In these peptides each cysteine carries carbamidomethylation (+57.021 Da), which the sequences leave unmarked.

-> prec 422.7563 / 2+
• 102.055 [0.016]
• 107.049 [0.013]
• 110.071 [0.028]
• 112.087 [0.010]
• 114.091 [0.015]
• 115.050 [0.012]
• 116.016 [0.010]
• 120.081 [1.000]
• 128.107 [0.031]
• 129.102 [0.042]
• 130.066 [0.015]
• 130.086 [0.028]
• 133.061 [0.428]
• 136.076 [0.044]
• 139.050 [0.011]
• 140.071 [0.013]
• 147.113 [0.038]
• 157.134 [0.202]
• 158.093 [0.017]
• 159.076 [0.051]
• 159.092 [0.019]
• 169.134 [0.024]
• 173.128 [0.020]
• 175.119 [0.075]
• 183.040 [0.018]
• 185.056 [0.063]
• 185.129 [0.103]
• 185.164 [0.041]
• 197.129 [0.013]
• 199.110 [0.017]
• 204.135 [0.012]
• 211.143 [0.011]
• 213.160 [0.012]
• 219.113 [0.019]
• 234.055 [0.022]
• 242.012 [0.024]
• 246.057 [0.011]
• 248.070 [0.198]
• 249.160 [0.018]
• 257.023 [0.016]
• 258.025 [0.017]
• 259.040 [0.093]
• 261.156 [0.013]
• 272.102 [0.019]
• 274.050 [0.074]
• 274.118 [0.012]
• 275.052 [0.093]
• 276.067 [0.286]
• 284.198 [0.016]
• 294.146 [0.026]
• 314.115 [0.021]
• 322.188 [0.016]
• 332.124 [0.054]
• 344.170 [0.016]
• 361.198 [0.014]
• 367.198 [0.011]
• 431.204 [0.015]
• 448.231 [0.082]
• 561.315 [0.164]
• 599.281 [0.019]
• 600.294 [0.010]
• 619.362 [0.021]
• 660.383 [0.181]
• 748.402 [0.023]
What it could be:
1) ALVLSWR - 98%
PTMs: none | Chemical formula: C40H65N11O9 | Monoisotopic mass: 843.4967 Da | Error: +1.6 ppm | Bonds covered: 5 of 6 | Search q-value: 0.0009 | Order not fixed by the main ion series: A1-L2
Fragment annotation: {"Imm-R-NH3": 112.087, "a2": 157.134, "y1-NH3": 158.093, "Imm-W": 159.092, "y1": 175.119, "b2": 185.129, "b3": 284.198, "y2-NH3": 344.170, "y2": 361.198, "y3-NH3": 431.204, "y3": 448.231, "y4": 561.315, "y5": 660.383}

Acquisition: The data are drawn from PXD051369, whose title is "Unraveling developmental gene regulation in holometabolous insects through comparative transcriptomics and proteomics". Derived from Bombyx mori. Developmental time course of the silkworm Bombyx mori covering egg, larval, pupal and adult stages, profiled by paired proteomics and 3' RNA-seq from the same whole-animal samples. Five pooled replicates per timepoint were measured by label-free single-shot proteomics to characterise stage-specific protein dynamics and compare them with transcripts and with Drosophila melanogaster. Experimental condition: material: whole animal; time: egg, freshly laid (white); stage: egg. Enzyme: trypsin. The peptide ions were fragmented by HCD; the mass spectrometer was Orbitrap Exploris 480.